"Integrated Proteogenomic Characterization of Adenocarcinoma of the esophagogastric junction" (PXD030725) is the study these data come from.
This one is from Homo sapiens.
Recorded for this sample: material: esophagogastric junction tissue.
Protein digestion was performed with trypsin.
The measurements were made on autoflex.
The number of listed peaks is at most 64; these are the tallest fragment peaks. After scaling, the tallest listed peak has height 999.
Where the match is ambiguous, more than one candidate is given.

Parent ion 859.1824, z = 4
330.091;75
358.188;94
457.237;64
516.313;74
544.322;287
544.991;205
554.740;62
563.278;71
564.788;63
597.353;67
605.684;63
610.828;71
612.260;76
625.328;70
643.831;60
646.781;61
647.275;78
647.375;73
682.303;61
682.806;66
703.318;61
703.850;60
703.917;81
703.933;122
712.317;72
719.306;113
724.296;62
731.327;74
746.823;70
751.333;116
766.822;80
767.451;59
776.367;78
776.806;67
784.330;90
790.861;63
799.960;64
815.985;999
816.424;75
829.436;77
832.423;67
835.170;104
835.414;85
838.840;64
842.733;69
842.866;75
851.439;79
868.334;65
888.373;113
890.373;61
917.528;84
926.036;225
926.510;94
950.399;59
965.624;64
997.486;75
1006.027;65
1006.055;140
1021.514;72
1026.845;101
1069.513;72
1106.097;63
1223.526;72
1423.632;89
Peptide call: LDEPPHTC[Carbamidomethyl]WSSLC[Carbamidomethyl]GYPQLVTQVHVLGAAGLK [90%]
Modifications: carbamidomethylation on C8 and carbamidomethylation on C13
Monoisotopic mass: 3432.6959 Da
Error: +1.3 ppm
Explained intensity: 40%
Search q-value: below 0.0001
Order not shown by the fragments: L1-C8, W9-S10, S11-L12, G14-Y15, Q17-V19, T20-L25, G26-K31
Fragment ions: y6 = 516.313, y16(3+) = 544.322, y12(2+) = 597.353, b10(2+) = 612.260, b11-H2O(2+) = 646.781, b12-H2O(2+) = 703.318, b12(2+) = 712.317, y15(2+) = 767.451, y16(2+) = 815.985, y18-NH3(2+) = 917.528, y18(2+) = 926.036, b8 = 950.399, y19(2+) = 1006.055, y21(2+) = 1106.097, b10 = 1223.526, b12 = 1423.632